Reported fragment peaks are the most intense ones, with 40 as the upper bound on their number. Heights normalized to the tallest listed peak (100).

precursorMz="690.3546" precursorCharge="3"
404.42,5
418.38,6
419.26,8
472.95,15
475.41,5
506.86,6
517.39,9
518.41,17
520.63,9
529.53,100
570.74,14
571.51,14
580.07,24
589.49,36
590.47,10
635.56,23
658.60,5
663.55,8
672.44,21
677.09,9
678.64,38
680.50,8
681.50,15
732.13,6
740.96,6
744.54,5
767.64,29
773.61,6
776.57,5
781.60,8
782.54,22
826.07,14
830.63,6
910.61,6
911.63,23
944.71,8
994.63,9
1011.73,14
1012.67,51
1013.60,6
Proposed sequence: (+304.21)-VANPSGNLTETYVQ(+0.98)DR
Posterior probability: 0.95
Precursor error: +1.1 ppm | Share of listed intensity explained: 76% | Bond coverage: 12 of 15 | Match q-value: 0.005 | From protein: Filamin-A (FLNA, P21333) | Species: Homo sapiens | Precursor neutral mass: 2068.042 Da
Labelled peaks: 404.42 is b1; 419.26 is y3; 472.95 is b7(2+); 475.41 is b2; 506.86 is y8(2+); 518.41 is y4; 520.63 is b8-H2O(2+); 529.53 is b8(2+); 580.07 is b9(2+); 589.49 is b3; 590.47 is b3 13C; 635.56 is b10-H2O(2+); 658.60 is a4; 663.55 is y5-H2O; 681.50 is y5; 732.13 is y13-H2O(2+); 740.96 is y13(2+); 767.64 is b12-H2O(2+); 773.61 is b5; 776.57 is b12(2+); 782.54 is y6; 826.07 is b13(2+); 830.63 is b6; 911.63 is y7; 944.71 is b7; 994.63 is y8-H2O; 1012.67 is y8; 1013.60 is y8 13C

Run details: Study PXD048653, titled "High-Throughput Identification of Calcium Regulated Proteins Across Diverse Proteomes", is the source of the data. Species of origin: Homo sapiens. Proteome integral solubility alteration (PISA) thermal stability assays were used to find proteins whose thermostability changes with calcium, across human cell lysate, yeast lysate and mouse mitochondria. In these runs, HEK293T lysates treated with EGTA, calcium, magnesium or calcium plus magnesium were heated over a 42-62 °C gradient, and the soluble fractions were TMTpro-multiplexed and fractionated. Sample details: strain: HEK293T; material: cell lysate, soluble fraction after heating; treatment: thermal gradient 42-62 °C (PISA). Proteolysis: trypsin. Note that the data were acquired on Orbitrap Eclipse with CID fragmentation. Fragment tolerance: 0.5 m/z.